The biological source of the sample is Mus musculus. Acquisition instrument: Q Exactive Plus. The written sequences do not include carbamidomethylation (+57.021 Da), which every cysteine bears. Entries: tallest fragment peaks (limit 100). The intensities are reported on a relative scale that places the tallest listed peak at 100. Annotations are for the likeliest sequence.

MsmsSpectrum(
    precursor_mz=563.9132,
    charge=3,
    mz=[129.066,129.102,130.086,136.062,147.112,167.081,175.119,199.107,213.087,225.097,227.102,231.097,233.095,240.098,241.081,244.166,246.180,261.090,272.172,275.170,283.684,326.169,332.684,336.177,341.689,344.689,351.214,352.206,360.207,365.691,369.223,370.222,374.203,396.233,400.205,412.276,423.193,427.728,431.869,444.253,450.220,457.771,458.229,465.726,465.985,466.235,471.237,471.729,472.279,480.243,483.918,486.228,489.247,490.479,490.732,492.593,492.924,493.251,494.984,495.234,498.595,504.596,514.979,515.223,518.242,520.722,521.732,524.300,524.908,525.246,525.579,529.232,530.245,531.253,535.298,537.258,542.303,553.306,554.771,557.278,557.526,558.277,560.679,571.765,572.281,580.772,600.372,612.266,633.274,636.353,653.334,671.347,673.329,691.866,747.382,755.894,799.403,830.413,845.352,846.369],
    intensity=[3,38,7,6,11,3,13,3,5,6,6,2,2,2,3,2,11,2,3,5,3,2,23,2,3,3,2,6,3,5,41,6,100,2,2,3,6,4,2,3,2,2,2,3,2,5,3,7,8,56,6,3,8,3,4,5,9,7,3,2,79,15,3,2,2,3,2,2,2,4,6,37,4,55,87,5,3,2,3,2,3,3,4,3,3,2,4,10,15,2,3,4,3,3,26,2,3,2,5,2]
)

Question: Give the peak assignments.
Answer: y1 = 175.119, y2 = 272.172, y3 = 369.223, y5 = 633.274, b3 = 412.276, b4++ = 275.170, b5++ = 332.684, b6++ = 423.193, b8++ = 529.232, y3-H2O = 351.214, y5-H3PO4 = 535.298, b6-H3PO4++ = 374.203, b8-H3PO4++ = 480.243, b8-NH3++ = 520.722, b10-H3PO4++ = 612.266, parent-H3PO4+++ = 531.253, parent++ = 845.352, internal-PD = 213.087, y3 M+1 = 370.222

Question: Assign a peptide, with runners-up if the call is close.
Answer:
#1 RVRHDT[+79.9663]PDPS[+79.9663]PPR - 99%

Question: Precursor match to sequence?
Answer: -0.5 ppm, based on a calculated m/z of 563.9135.

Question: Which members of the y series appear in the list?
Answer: y1, y2, y3 and y5.

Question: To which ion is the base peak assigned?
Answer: The signal at m/z 374.203 corresponds to b6-H3PO4++, namely the first 6 residues (RVRHDT), charge 2+ after loss of phosphoric acid.